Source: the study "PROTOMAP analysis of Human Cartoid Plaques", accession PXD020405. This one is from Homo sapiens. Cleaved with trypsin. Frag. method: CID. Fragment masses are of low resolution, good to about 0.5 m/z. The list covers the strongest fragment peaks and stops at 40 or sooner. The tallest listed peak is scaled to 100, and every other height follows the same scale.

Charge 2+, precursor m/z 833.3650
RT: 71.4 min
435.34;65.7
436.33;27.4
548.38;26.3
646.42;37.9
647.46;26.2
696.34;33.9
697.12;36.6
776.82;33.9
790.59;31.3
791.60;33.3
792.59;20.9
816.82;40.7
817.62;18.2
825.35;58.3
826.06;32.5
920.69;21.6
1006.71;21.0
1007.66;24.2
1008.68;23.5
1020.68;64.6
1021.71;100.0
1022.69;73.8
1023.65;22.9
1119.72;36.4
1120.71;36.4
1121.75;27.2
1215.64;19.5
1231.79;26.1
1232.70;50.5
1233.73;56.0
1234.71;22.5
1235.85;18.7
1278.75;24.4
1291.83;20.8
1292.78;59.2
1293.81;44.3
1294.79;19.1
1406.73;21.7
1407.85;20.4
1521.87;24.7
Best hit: DC[+57.0215]VGDVTENQIC[+71.0371]NK (moderate, 75%)
Measured neutral mass: 1664.715 Da
Annotated peaks:
  435.34 y3
  548.38 y4
  646.42 b6
  790.59 y6
  825.35 prec-17^2+
  1020.68 y8
  1119.72 y9
  1231.79 b11
  1234.71 y10
  1235.85 y10 M+1
  1291.83 y11